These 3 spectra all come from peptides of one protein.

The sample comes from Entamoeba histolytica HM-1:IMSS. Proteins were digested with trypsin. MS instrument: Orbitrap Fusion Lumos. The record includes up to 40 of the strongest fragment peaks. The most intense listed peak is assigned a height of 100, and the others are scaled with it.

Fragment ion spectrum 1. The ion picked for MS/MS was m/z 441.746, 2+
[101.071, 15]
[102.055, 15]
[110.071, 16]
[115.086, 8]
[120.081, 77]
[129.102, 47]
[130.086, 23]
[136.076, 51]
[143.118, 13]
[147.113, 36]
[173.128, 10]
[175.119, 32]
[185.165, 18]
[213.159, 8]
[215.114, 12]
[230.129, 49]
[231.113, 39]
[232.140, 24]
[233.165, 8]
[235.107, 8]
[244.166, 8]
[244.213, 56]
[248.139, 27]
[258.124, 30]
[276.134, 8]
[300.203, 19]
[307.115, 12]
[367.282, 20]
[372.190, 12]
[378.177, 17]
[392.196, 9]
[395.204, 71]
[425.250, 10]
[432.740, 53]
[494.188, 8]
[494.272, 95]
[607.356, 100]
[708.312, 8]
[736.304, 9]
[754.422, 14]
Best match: QFIVYGR
Probability correct: 0.99
Not ruled out: -
Ions assigned:
175.119 y1
232.140 y2
395.204 y3
494.272 y4
607.356 y5
754.422 y6
276.134 b2
215.114 y2-NH3
378.177 y3-NH3
258.124 b2-H2O
372.190 b3-NH3
101.071 a1
248.139 a2
432.740 parent-H2O^2
185.165 int IV-CO
213.159 int IV
120.081 F immonium
136.076 Y immonium

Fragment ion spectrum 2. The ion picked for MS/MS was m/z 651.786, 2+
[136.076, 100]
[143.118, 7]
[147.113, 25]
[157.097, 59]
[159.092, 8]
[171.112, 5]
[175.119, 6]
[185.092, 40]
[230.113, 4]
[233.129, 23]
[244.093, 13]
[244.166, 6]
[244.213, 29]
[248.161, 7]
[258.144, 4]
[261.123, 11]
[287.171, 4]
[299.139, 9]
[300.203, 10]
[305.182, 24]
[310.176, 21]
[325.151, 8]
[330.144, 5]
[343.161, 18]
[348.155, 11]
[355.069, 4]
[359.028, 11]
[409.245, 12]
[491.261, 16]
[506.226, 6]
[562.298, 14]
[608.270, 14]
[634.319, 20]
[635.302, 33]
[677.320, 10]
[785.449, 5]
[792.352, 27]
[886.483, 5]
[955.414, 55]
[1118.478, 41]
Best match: SPYYDDAWGTK
Probability correct: 0.99
Not ruled out: -
Ions assigned:
147.113 y1
248.161 y2
305.182 y3
491.261 y4
562.298 y5
677.320 y6
792.352 y7
955.414 y8
1118.478 y9
608.270 y10^2
185.092 b2
348.155 b3
287.171 y3-H2O
330.144 b3-H2O
157.097 a2
233.129 int PY-CO
261.123 int PY
136.076 Y immonium
159.092 W immonium

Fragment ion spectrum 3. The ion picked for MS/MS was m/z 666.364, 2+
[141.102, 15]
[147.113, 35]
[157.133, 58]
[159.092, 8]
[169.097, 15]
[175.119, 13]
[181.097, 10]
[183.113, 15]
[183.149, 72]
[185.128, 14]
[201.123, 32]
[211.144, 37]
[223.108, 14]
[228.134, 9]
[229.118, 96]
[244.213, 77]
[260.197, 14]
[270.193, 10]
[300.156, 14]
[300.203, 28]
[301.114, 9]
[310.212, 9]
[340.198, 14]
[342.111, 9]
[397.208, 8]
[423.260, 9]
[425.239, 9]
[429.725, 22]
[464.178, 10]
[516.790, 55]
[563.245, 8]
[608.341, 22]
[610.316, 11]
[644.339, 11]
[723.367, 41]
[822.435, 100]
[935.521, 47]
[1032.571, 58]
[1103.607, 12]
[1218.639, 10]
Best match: LDAPIVDNAYIK
Probability correct: 0.99
Not ruled out: -
Ions assigned:
147.113 y1
260.197 y2
423.260 y3
608.341 y5
723.367 y6
822.435 y7
935.521 y8
1032.571 y9
516.790 y9^2
1103.607 y10
1218.639 y11
229.118 b2
300.156 b3
397.208 b4
201.123 a2
141.102 int AP-CO
169.097 int AP
183.149 int PI-CO
211.144 int PI
301.114 int DNA
310.212 int PIV
425.239 int PIVD
464.178 int DNAY
610.316 int PIVDNA

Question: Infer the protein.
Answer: Uncharacterized protein (EHI_015420, B1N399).

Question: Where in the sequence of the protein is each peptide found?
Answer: QFIVYGR (88-94), LDAPIVDNAYIK (154-165), SPYYDDAWGTK (235-245).

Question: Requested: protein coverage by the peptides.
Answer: 30 of 757 residues; coverage 4%.